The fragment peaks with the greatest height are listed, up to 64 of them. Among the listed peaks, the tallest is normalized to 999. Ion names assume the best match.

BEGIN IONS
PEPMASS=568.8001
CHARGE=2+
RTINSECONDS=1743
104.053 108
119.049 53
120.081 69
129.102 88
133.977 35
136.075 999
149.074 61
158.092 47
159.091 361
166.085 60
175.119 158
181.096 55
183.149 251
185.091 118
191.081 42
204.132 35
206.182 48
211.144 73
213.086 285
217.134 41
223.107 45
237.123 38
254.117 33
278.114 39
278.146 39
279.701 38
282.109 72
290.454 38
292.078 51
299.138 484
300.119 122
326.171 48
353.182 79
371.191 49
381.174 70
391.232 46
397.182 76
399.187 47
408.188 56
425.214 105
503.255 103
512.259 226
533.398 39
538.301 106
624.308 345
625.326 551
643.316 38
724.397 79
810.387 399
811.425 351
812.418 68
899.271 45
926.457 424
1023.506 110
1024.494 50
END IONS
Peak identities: 175.119 -> y1, 425.214 -> y3, 538.301 -> y4, 625.326 -> y5, 724.397 -> y6, 811.425 -> y7, 926.457 -> y8, 1023.506 -> y9, 512.259 -> y9++, 211.144 -> b2, 326.171 -> b3, 158.092 -> y1-NH3, 408.188 -> y3-NH3, 503.255 -> y9-H2O++, 183.149 -> a2, 185.091 -> PD-CO internal, 213.086 -> PD internal, 282.109 -> PDS-H2O internal, 300.119 -> PDS internal, 399.187 -> PDSV internal, 136.075 -> Imm-Y
Peptide call: LPDSVSISYR - 99%
Modified residues: none
Formula: C50H81N13O17
Monoisotopic mass: 1135.5873 Da
Precursor error: -1.5 ppm
Share of listed intensity explained: 58%
Bonds covered: 8 of 9
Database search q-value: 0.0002
Observed mass: 1135.586 Da

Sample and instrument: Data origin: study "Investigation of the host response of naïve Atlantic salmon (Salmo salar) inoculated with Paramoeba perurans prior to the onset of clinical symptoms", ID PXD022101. The origin of the sample is Salmo salar. The sample: material: blood serum. The digest was prepared with trypsin. The instrument in this experiment was Q Exactive; ions were fragmented by HCD.